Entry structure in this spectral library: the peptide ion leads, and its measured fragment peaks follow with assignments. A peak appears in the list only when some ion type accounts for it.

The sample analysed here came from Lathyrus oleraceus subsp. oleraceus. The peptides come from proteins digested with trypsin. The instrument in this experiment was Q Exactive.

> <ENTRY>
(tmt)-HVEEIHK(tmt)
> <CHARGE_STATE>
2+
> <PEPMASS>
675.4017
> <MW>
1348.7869
MZ         Height (%) label
================================
110.071    11         immonium H
230.170    100        intact tag
339.233    7          a1
367.229    50         b1
376.276    30         y1
466.298    20         b2
513.334    43         y2
595.342    22         b3
626.419    19         y3
724.382    54         b4
837.468    28         b5
983.570    19         y6
1349.802   45         p
ID confidence: near certain, 99%

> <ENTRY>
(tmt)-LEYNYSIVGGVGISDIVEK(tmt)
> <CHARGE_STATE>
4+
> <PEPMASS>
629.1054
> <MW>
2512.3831
MZ         Height (%) label
================================
136.076    62         immonium Y
143.118    15         int(GI-CO)
157.097    8          int(VG)
171.113    8          int(GI)
173.129    5          int(SI-CO)
183.113    4          int(SI-H2O)
185.165    5          int(IV-CO)
201.123    12         int(SI)
203.066    4          int(SD)
213.160    3          int(IV)
214.119    16         int(VGG)
229.118    4          int(DI)
230.170    39         intact tag
271.140    15         int(GGVG)
278.114    4          int(YN)
315.259    6          a1
316.150    7          int(ISD)
343.254    16         b1
373.171    5          int(GISD)
376.275    60         y1
444.302    6          a2
472.297    52         b2
487.308    12         y2-H2O
505.318    100        y2
604.386    70         y3
607.365    10         a3
635.360    38         b3
717.471    12         y4
721.408    12         a4
749.403    97         b4
832.497    8          y5
884.472    15         a5
912.467    34         b5
919.529    25         y6
971.504    8          a6
981.488    78         b6-H2O
999.498    54         b6
1084.589   5          a7
1089.636   6          y8
1094.574   14         b7-H2O
1112.584   15         b7
1211.654   4          b8
1325.696   4          b10
ID confidence: near certain, 99%

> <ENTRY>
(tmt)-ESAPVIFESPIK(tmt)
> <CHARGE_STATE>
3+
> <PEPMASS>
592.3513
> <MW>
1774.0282
MZ         Height (%) label
================================
120.081    97         immonium F
169.134    5          int(PV-CO)
197.129    6          int(PV)
230.170    78         intact tag
249.123    7          int(FE-CO)
277.118    11         int(FE)
293.710    9          y3^2
331.218    8          a1
359.213    16         b1
376.276    77         y1
446.244    31         b2
489.289    14         a3
489.359    28         y2
517.282    100        b3
586.414    38         y3
614.334    34         b4
656.418    25         y4-NH3
673.446    28         y4
685.408    46         a5
713.405    91         b5
784.478    6          y5-H2O
826.486    24         b6
ID confidence: near certain, 99%

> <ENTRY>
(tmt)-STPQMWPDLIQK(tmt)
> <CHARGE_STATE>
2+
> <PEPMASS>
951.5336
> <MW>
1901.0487
MZ         Height (%) label
================================
159.092    8          immonium W
230.170    100        intact tag
289.207    9          a1
317.202    37         b1
326.170    13         int(PDL)
357.159    12         int(PQM)
376.275    27         y1
390.254    24         a2
400.240    6          b2-H2O
418.249    36         b2
458.208    4          int(TPQM)
487.309    5          a3
504.334    37         y2
615.365    15         a4
617.418    12         y3
643.362    47         b4
730.504    18         y4
746.408    12         a5
774.400    21         b5
932.485    11         a6
942.581    54         y6
960.483    15         b6
ID confidence: near certain, 99%